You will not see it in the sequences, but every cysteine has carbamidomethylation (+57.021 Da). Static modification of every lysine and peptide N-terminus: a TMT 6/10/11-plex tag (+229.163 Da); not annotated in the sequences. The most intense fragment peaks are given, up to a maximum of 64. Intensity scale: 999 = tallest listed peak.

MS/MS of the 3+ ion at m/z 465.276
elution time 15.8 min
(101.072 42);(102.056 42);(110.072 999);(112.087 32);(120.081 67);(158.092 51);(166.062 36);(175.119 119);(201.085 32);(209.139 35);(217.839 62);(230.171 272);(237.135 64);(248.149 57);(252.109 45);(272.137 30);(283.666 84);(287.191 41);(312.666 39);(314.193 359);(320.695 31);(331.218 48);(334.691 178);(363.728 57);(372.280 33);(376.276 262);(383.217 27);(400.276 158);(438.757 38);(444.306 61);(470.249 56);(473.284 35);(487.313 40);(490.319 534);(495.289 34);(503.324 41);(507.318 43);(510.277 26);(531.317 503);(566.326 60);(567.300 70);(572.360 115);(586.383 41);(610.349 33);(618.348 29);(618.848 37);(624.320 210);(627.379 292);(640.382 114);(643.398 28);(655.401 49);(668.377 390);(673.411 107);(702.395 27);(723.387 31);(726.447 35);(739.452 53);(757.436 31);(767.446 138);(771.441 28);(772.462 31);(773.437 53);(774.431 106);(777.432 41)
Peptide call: GLMHVHNK - 99%
Formula: C56[13C]8H106N16[15N]2O14S | Monoisotopic mass: 1392.8066 Da | Cleavages seen: 7 of 7 | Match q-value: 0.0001 | Measured neutral mass: 1392.806 Da
Peak identities: Imm-H 110.072 | internal HV-CO 209.139 | cleaved tag 230.171 | internal HV 237.135 | internal HN 252.109 | b1 287.191 | y3 2+ 314.193 | b4 2+ 334.691 | y4 2+ 363.728 | a2 372.280 | y1 376.276 | b2 400.276 | y2 490.319 | a3 503.324 | b3 531.317 | y3-NH3 610.349 | y3 627.379 | a4 640.382 | b4 668.377 | y4 726.447 | a5 739.452 | b5 767.446

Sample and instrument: Source organism: Rattus norvegicus. Conditions of this sample: material: adenohypophysis; multiplexed conditions: negative control and GnRH (gonadorelin) treated. Digested with trypsin. The peptide ions were fragmented by HCD; the mass spectrometer was Q Exactive HF.